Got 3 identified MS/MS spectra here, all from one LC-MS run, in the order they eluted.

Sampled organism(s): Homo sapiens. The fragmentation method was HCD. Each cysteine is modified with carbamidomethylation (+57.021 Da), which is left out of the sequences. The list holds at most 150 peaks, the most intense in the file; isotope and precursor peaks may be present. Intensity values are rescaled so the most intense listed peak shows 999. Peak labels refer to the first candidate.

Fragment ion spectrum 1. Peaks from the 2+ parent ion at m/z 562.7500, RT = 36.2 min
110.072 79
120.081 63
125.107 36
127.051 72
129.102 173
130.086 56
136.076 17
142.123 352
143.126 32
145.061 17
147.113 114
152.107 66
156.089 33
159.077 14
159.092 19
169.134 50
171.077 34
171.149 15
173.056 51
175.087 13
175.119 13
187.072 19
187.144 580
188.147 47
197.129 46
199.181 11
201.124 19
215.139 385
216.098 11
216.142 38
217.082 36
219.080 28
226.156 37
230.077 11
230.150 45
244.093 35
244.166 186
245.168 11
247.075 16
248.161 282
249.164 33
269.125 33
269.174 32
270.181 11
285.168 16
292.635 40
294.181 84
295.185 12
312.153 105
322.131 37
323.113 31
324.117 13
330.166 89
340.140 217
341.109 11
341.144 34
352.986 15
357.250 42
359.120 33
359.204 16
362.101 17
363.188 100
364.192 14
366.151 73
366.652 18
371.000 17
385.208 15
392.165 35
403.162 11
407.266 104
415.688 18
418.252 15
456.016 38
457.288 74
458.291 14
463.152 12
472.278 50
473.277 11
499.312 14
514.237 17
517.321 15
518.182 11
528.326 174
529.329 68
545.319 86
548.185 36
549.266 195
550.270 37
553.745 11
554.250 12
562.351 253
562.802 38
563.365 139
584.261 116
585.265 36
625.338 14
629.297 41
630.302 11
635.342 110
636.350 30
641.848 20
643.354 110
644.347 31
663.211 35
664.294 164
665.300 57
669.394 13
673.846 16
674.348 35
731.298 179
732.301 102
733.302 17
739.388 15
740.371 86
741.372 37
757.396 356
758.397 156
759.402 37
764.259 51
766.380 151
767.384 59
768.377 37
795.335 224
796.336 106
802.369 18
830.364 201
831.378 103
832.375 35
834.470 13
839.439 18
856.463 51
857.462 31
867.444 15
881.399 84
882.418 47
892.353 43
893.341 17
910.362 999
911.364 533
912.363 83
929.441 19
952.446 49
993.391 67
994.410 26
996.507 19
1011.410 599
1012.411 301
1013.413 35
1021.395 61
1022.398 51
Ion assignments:
147.113 → y1
248.161 → y2
363.188 → y3
549.266 → y4
664.294 → y5
795.335 → y6
910.362 → y7
1011.410 → y8
215.139 → b2
330.166 → b3
129.102 → y1-18
130.086 → y1-17
230.150 → y2-18
892.353 → y7-18
893.341 → y7-17
993.391 → y8-18
197.129 → b2-18
312.153 → b3-18
187.144 → a2
553.745 → precursor-18^2
217.082 → int(TD)
219.080 → int(DM-28)
247.075 → int(DM)
362.101 → int(DMD)
403.162 → int(WDT)
463.152 → int(TDMD)
548.185 → int(DMDW)
159.092 → imm. W
188.147 → a2 13C
216.142 → b2 13C
249.164 → y2 13C
364.192 → y3 13C
550.270 → y4 13C
554.250 → precursor-18^2 13C
665.300 → y5 13C
796.336 → y6 13C
911.364 → y7 13C
912.363 → y7 13C2
1012.411 → y8 13C
1013.413 → y8 13C2
Best candidate: ITDMDWDTK (prob. 0.99)
Formula: C48H73N11O18S
Cleavages seen: 8 of 8
Residues the ladder does not order: none

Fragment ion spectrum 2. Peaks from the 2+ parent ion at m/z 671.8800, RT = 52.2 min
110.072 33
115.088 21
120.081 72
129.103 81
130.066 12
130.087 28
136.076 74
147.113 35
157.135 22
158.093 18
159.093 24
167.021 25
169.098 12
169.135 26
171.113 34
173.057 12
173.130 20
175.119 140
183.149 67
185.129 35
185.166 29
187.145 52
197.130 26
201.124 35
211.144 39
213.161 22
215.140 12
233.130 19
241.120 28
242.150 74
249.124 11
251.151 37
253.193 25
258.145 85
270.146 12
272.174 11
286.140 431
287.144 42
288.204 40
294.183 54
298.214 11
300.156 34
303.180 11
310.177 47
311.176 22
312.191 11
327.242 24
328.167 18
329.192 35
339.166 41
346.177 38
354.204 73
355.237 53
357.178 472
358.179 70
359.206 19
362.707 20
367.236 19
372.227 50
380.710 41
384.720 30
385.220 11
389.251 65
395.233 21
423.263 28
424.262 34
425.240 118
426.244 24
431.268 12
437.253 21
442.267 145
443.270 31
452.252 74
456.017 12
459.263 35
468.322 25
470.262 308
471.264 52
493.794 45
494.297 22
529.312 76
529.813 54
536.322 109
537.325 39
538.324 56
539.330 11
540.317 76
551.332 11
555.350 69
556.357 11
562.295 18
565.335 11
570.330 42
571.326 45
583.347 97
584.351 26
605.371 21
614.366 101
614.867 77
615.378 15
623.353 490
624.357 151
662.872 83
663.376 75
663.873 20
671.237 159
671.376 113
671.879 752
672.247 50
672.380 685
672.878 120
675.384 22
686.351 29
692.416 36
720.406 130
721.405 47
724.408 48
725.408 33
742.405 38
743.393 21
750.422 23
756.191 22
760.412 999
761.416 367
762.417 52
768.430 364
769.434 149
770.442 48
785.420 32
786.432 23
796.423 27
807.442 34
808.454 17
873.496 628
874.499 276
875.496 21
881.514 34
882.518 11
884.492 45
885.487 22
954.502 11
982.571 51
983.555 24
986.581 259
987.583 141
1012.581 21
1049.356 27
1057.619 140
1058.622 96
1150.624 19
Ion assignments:
175.119 → y1
288.204 → y2
389.251 → y3
536.322 → y4
623.353 → y5
760.412 → y6
380.710 → y6^2
873.496 → y7
437.253 → y7^2
986.581 → y8
493.794 → y8^2
1057.619 → y9
529.312 → y9^2
614.366 → y11^2
173.057 → b2
286.140 → b3
357.178 → b4
470.262 → b5
583.347 → b6
720.406 → b7
807.442 → b8
954.502 → b9
158.093 → y1-17
372.227 → y3-17
742.405 → y6-18
743.393 → y6-17
339.166 → b4-18
452.252 → b5-18
565.335 → b6-18
1150.624 → b11-18
258.145 → a3
442.267 → a5
555.350 → a6
692.416 → a7
662.872 → precursor-18^2
671.879 → precursor^2
157.135 → int(LA-28)
171.113 → int(GL)
185.129 → int(LA)
187.145 → int(TI-28)
197.130 → int(TI-18)
215.140 → int(TI)
242.150 → int(GLA)
249.124 → int(FT)
251.151 → int(LH)
298.214 → int(LAL)
355.237 → int(GLAL)
110.072 → imm. H
120.081 → imm. F
287.144 → b3 13C
358.179 → b4 13C
443.270 → a5 13C
471.264 → b5 13C
494.297 → y8^2 13C
529.813 → y9^2 13C
537.325 → y4 13C
556.357 → a6 13C
584.351 → b6 13C
614.867 → y11^2 13C
624.357 → y5 13C
663.376 → precursor-18^2 13C
663.873 → precursor-18^2 13C2
672.380 → precursor^2 13C
672.878 → precursor^2 13C2
721.405 → b7 13C
761.416 → y6 13C
762.417 → y6 13C2
874.499 → y7 13C
875.496 → y7 13C2
987.583 → y8 13C
1058.622 → y9 13C
Best candidate: DGLALLHSFTIR (prob. 0.99)
Formula: C61H99N17O17
Cleavages seen: 11 of 11
Residues the ladder does not order: none

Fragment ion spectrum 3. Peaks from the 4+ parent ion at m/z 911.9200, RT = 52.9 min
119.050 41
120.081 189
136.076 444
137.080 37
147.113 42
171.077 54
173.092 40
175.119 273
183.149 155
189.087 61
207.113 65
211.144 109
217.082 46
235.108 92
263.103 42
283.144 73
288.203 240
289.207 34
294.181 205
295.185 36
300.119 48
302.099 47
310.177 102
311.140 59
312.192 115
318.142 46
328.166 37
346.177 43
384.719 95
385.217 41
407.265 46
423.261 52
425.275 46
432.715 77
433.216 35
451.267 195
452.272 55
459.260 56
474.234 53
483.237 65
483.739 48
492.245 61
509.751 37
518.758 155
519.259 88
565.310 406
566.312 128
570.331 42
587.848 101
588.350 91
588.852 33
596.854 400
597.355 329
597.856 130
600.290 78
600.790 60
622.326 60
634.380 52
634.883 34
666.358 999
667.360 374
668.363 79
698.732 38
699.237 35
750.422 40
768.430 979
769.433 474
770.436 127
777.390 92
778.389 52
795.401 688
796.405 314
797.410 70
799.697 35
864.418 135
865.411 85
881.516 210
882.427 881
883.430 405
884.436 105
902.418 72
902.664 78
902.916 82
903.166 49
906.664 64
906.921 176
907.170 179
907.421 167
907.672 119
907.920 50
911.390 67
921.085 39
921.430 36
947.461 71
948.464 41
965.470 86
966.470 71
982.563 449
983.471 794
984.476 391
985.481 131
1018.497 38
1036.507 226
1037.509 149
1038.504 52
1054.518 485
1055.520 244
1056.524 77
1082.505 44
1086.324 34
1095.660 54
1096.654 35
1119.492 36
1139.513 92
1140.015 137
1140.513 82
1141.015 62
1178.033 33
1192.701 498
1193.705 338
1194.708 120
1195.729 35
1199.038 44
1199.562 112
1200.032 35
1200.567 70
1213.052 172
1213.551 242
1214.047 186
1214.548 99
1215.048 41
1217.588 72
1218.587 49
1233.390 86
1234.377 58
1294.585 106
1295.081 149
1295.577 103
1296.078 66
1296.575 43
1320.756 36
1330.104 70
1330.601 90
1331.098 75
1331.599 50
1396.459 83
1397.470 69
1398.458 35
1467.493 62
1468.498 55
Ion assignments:
175.119 → y1
288.203 → y2
451.267 → y3
565.310 → y4
666.358 → y5
795.401 → y6
882.427 → y7
492.245 → y8^2
1054.518 → y9
1217.588 → y10
777.390 → y6-18
864.418 → y7-18
432.715 → y7-18^2
965.470 → y8-18
483.237 → y8-18^2
1036.507 → y9-18
518.758 → y9-18^2
1199.562 → y10-18
600.290 → y10-18^2
171.077 → int(TS-18)
173.092 → int(AT)
183.149 → int(IP-28)
189.087 → int(TS)
207.113 → int(YA-28)
211.144 → int(IP)
217.082 → int(TD)
235.108 → int(YA)
263.103 → int(DF)
283.144 → int(FY-28)
302.099 → int(GED)
311.140 → int(FY)
120.081 → imm. F
136.076 → imm. Y
137.080 → imm. Y 13C
289.207 → y2 13C
433.216 → y7-18^2 13C
452.272 → y3 13C
483.739 → y8-18^2 13C
519.259 → y9-18^2 13C
566.312 → y4 13C
600.790 → y10-18^2 13C
667.360 → y5 13C
668.363 → y5 13C2
778.389 → y6-18 13C
796.405 → y6 13C
797.410 → y6 13C2
883.430 → y7 13C
884.436 → y7 13C2
966.470 → y8-18 13C
1037.509 → y9-18 13C
1038.504 → y9-18 13C2
1055.520 → y9 13C
1056.524 → y9 13C2
1200.567 → y10-18 13C
1218.587 → y10 13C
Best candidate: (carb)-TIPDFTDNCLINIMKCGEDFYATSETNYIR (prob. 0.90)
Formula: C157H238N40O54S3
Cleavages seen: 10 of 29
Residues the ladder does not order: T1-F20